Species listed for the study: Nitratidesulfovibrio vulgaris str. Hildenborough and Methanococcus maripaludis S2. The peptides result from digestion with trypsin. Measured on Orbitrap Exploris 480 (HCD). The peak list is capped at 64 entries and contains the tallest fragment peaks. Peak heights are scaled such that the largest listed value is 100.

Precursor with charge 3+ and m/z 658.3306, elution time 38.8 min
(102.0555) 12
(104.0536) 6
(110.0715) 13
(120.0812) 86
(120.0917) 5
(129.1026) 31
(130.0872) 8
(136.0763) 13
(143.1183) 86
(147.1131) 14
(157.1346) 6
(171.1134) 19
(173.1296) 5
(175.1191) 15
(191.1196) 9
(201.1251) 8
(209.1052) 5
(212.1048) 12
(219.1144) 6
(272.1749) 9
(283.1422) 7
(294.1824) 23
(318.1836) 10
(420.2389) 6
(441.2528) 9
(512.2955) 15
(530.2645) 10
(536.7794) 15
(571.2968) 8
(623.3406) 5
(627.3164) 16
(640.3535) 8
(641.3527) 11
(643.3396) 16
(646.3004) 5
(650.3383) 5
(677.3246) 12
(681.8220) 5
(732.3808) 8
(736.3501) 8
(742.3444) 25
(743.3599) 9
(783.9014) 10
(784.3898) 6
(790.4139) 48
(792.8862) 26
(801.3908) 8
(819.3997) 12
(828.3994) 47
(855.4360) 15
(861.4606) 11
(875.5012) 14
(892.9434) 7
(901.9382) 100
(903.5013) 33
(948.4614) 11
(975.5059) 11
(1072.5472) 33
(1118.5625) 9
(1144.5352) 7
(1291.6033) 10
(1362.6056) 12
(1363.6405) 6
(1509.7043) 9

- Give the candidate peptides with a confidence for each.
  GIFAIRDESELDDAFFK (99%)

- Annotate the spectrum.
  102.0555 Imm-E | 120.0812 Imm-F | 129.1026 y1-H2O | 130.0872 y1-NH3 | 143.1183 a2 | 147.1131 y1 | 171.1134 b2 | 191.1196 int FA-CO | 219.1144 int FA | 294.1824 y2 | 318.1836 b3 | 441.2528 y3 | 512.2955 y4 | 627.3164 y5 | 736.3501 y12++ | 742.3444 y6 | 792.8862 y13++ | 819.3997 y14-H2O++ | 828.3994 y14++ | 855.4360 y7 | 892.9434 y15-H2O++ | 901.9382 y15++ | 1118.5625 b10
Probably co-isolated: ERYDLLIPNAFLEEPR (3+), giving 175.1191 y1 | 272.1749 y2 | 677.3246 b5 | 790.4139 b6 | 903.5013 b7 | 1072.5472 y9